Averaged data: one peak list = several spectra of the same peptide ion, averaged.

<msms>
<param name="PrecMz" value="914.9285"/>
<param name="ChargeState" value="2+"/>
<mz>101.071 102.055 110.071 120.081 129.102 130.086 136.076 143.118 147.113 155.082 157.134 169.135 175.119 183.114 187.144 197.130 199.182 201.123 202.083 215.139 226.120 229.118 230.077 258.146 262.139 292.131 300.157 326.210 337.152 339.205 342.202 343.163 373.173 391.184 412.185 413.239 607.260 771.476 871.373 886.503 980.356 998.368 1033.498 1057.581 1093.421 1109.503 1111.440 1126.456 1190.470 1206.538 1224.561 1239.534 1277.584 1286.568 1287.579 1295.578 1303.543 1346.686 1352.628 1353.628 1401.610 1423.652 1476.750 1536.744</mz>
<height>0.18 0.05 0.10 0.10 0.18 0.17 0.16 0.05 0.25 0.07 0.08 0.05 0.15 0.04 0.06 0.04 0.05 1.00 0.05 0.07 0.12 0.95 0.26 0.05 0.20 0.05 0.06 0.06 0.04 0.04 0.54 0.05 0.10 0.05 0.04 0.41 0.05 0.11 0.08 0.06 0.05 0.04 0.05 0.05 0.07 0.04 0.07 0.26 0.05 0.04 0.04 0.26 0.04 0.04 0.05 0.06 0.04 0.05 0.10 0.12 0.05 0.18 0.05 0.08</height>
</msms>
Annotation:
y1: 147.113
y2: 262.139
y7: 871.373
y10: 1190.470
y11: 1303.543
b2: 229.118
b3: 342.202
b4: 413.239
y1-H2O: 129.102
y1-NH3: 130.086
y10-CH4SO: 1126.456
y11-CH4SO: 1239.534
y12-CH4SO: 1352.628
y13-CH4SO: 1423.652
y14-CH4SO: 1536.744
a2: 201.123
imm. E: 102.055
y12-CH4SO 13C: 1353.628
Candidate peptides:
1. DIIAILGM[Oxidation]DELSEEDK plus a sodium ion in place of a proton (+21.982 Da), site not determined, 0.98
From protein: ATP synthase subunit beta (atpD, P0ABB4)

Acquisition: The sample was prepared from Escherichia coli. Fragmentation: HCD.